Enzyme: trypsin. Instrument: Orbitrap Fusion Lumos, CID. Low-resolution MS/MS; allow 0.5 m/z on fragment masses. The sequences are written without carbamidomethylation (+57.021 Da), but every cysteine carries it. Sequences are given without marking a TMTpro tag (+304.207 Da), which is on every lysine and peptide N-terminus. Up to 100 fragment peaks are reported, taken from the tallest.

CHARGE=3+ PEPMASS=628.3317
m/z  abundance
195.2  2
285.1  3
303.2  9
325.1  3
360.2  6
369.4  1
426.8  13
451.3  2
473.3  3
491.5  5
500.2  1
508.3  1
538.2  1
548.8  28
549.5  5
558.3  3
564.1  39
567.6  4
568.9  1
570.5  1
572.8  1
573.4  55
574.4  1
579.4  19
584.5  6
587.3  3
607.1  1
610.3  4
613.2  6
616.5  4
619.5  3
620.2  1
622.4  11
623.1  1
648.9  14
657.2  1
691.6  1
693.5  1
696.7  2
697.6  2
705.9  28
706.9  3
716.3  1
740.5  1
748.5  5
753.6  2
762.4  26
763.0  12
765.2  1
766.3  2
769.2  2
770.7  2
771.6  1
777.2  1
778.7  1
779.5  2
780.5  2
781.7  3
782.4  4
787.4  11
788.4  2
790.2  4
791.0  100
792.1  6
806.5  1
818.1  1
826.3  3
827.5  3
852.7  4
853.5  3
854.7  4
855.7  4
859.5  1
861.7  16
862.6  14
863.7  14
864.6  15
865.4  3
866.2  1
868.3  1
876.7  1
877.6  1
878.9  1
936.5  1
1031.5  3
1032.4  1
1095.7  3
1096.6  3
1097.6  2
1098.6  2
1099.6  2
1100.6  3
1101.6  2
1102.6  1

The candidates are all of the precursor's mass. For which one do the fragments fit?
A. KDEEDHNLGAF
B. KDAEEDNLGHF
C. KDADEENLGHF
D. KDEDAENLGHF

Candidate D. b and y ion matches: 9 for A, 14 for B, 16 for C and 21 for D.

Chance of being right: 99%
Matched peaks: y2 at 303.2; y3 at 360.2; y4 at 473.3; y5 at 587.3; y7 at 787.4; y9 at 1031.5; b2 at 852.7; b2++ at 426.8; b3++ at 491.5; b4 at 1096.6; b4++ at 548.8; b5++ at 584.5; b6++ at 648.9; b7++ at 705.9; b8++ at 762.4; b9++ at 791.0; b10+++ or y10++ at 573.4; prec-H2O+++ at 622.4; y7 13C at 788.4; y9 13C at 1032.4; b4 13C at 1097.6